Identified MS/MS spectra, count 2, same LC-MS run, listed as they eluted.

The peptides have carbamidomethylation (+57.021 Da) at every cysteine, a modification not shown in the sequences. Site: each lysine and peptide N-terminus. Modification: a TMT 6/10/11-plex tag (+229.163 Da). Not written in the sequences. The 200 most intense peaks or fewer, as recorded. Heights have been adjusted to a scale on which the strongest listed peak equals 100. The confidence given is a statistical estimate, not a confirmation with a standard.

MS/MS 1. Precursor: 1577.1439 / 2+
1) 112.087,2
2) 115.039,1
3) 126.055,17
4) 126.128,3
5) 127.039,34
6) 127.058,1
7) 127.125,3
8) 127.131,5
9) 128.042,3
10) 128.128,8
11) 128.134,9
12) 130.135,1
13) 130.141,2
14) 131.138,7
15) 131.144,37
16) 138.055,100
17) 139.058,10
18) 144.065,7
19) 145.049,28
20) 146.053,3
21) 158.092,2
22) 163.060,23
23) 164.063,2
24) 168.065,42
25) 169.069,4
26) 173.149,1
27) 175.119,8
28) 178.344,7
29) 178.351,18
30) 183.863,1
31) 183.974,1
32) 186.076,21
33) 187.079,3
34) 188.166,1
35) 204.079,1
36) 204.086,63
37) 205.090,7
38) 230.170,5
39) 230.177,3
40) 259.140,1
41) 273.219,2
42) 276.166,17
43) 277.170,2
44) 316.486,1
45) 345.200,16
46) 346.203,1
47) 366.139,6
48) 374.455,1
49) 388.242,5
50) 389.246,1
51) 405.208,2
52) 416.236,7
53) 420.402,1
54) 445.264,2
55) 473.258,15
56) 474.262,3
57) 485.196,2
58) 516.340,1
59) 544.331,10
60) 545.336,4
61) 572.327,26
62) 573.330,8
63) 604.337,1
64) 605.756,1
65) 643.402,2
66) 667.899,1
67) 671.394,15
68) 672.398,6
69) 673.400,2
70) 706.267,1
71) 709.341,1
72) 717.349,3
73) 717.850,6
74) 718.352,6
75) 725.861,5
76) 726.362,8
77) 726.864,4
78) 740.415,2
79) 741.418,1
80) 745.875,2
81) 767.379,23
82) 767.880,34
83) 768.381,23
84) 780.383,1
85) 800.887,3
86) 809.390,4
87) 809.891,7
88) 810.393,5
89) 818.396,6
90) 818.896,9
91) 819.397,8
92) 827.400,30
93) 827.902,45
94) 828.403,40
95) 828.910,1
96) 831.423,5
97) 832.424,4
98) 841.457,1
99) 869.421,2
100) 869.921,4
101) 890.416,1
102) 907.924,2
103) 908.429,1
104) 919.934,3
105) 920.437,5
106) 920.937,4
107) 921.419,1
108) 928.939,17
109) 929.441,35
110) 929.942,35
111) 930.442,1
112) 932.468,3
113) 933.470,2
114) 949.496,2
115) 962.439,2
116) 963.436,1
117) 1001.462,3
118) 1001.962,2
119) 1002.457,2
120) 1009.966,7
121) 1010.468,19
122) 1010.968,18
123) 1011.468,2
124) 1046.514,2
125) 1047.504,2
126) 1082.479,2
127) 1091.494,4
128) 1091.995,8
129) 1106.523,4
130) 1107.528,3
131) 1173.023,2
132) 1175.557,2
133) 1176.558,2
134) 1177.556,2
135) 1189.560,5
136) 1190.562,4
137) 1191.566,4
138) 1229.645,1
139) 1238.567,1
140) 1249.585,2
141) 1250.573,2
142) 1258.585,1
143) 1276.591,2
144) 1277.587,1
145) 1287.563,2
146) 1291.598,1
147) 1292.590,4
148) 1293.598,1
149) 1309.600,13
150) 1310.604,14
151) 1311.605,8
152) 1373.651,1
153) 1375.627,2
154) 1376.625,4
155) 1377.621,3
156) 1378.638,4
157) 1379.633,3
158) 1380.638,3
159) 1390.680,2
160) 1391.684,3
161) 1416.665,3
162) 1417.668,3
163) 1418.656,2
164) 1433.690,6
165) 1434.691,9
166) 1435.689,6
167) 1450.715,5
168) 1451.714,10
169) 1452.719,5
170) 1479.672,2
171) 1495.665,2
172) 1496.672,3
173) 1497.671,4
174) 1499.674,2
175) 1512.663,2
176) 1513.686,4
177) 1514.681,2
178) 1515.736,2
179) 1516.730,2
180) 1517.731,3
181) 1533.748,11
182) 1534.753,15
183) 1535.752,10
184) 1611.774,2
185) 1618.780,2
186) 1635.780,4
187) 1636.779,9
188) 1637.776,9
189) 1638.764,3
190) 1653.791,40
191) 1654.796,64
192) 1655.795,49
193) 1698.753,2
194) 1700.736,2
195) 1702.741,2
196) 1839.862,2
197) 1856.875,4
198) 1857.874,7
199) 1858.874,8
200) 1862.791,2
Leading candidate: DAGVVCTN(HexNAc2Hex8)ETR
ID confidence: 90%
Elemental formula: C119[13C]4H206N19[15N]O72S
Observed mass: 3152.273 Da
Peak labels: 112.087: imm R-NH3, 126.128: reporter, 127.125: reporter, 127.131: reporter, 128.128: reporter, 128.134: reporter, 130.135: reporter, 130.141: reporter, 131.138: reporter, 131.144: reporter, 138.055: ox HexNAc fragment, 139.058: ox HexNAc fragment 13C, 144.065: ox HexNAc fragment, 168.065: ox HexNAc-2H2O, 169.069: ox HexNAc-2H2O 13C, 175.119: y1, 186.076: ox HexNAc-H2O, 187.079: ox HexNAc-H2O 13C, 204.086: ox HexNAc, 205.090: ox HexNAc 13C, 230.170: cleaved tag, 276.166: y2, 277.170: y2 13C, 345.200: b1, 346.203: b1 13C, 366.139: ox HexHexNAc, 388.242: a2, 389.246: a2 13C, 405.208: y3, 416.236: b2, 445.264: a3, 473.258: b3, 474.262: b3 13C, 544.331: a4, 545.336: a4 13C, 572.327: b4, 573.330: b4 13C, 643.402: a5, 671.394: b5, 672.398: b5 13C, 673.400: b5 13C2, 725.861: Y0²⁺, 726.362: Y0²⁺ 13C, 726.864: Y0²⁺ 13C2, 827.400: Y1²⁺, 827.902: Y1²⁺ 13C, 828.403: Y1²⁺ 13C2, 828.910: Y1²⁺ 13C3, 831.423: b6, 832.424: b6 13C, 928.939: Y2²⁺, 929.441: Y2²⁺ 13C, 929.942: Y2²⁺ 13C2, 930.442: Y2²⁺ 13C3, 932.468: b7, 933.470: b7 13C, 1009.966: Y3²⁺, 1046.514: b8, 1106.523: y10, 1107.528: y10 13C, 1175.557: b9, 1176.558: b9 13C, 1177.556: b9 13C2, 1450.715: Y0, 1653.791: Y1, 1654.796: Y1 13C, 1655.795: Y1 13C2, 1856.875: Y2, 1857.874: Y2 13C, 1858.874: Y2 13C2

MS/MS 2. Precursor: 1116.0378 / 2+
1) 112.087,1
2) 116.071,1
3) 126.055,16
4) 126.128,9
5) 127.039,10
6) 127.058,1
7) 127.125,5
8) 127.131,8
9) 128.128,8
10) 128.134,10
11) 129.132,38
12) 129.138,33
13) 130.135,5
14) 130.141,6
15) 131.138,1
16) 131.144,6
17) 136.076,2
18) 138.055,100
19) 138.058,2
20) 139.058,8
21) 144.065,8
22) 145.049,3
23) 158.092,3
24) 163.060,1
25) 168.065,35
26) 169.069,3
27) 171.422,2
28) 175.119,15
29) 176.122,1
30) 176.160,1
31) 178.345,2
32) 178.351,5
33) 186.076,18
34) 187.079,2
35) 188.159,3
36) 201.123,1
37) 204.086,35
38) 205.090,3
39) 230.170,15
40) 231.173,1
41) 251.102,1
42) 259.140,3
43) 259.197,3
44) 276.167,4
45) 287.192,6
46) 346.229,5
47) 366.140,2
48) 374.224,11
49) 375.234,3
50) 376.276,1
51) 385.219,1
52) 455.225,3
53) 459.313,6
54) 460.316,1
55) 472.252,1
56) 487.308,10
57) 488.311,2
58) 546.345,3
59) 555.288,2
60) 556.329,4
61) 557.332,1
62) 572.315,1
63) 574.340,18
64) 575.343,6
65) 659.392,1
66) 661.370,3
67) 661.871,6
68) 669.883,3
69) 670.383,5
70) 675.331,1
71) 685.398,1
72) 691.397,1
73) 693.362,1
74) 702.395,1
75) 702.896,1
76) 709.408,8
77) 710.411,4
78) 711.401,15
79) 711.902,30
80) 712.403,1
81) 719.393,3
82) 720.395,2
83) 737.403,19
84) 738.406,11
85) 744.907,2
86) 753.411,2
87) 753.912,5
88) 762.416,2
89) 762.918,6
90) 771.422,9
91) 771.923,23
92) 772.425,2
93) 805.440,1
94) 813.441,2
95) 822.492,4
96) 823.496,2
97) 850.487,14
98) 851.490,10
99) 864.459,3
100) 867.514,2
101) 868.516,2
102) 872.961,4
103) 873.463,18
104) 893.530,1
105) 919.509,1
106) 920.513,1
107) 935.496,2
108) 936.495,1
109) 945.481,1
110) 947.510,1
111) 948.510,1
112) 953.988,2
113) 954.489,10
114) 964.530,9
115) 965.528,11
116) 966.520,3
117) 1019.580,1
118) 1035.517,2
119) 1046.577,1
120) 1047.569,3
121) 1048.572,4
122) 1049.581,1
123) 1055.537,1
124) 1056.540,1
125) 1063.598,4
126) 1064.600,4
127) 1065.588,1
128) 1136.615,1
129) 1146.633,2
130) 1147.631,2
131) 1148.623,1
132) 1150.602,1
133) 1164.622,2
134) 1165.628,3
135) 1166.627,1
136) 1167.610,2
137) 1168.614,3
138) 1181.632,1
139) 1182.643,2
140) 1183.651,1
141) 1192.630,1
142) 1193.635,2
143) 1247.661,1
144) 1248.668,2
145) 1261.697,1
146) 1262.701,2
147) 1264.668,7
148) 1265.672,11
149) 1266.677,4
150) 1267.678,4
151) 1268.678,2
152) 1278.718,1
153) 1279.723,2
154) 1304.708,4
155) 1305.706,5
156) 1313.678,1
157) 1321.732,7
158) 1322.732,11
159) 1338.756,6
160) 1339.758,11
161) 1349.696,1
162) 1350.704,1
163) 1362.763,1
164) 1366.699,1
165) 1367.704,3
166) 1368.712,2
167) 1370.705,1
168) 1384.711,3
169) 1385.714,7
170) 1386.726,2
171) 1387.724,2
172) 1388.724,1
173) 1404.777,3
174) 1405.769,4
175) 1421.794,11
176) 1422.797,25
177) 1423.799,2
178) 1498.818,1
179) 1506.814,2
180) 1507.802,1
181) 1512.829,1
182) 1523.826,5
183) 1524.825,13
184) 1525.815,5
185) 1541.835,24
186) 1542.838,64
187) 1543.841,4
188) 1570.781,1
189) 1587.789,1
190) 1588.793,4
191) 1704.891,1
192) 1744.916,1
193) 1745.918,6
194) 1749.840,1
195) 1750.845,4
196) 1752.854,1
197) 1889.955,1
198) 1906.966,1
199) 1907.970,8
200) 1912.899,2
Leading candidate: GSLSYLN(HexNAc2Hex3)VTR
ID confidence: 90%
Elemental formula: C90[13C]4H156N17[15N]O43
Observed mass: 2230.061 Da
Peak labels: 112.087: imm R-NH3, 126.128: reporter, 127.125: reporter, 127.131: reporter, 128.128: reporter, 128.134: reporter, 129.132: reporter, 129.138: reporter, 130.135: reporter, 130.141: reporter, 131.138: reporter, 131.144: reporter, 136.076: imm Y, 138.055: ox HexNAc fragment, 139.058: ox HexNAc fragment 13C, 144.065: ox HexNAc fragment, 158.092: y1-NH3, 168.065: ox HexNAc-2H2O, 169.069: ox HexNAc-2H2O 13C, 175.119: y1, 176.122: y1 13C, 186.076: ox HexNAc-H2O, 187.079: ox HexNAc-H2O 13C, 201.123: SL internal, 204.086: ox HexNAc, 205.090: ox HexNAc 13C, 230.170: cleaved tag, 231.173: cleaved tag 13C, 251.102: SY internal, 259.140: y2-NH3, 259.197: a1, 276.167: y2, 287.192: b1, 346.229: a2, 366.140: ox HexHexNAc, 374.224: b2, 375.234: y3, 459.313: a3, 460.316: a3 13C, 487.308: b3, 488.311: b3 13C, 546.345: a4, 556.329: b4-H2O, 557.332: b4-H2O 13C, 574.340: b4, 575.343: b4 13C, 669.883: Y0²⁺, 670.383: Y0²⁺ 13C, 709.408: a5, 710.411: a5 13C, 719.393: b5-H2O, 720.395: b5-H2O 13C, 737.403: b5, 738.406: b5 13C, 771.422: Y1²⁺, 822.492: a6, 823.496: a6 13C, 850.487: b6, 851.490: b6 13C, 872.961: Y2²⁺, 953.988: Y3²⁺, 964.530: b7, 965.528: b7 13C, 1063.598: b8, 1064.600: b8 13C, 1146.633: b9-H2O, 1338.756: Y0, 1541.835: Y1

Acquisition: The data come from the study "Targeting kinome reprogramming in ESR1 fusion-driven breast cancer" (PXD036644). Species listed for the study: Homo sapiens and Mus musculus. Sample details: material: patient-derived xenograft tumor; clinical group: ER-positive breast cancer; fraction: 05. Proteins were digested with trypsin. Fragmentation by HCD; spectra measured on LTQ Orbitrap.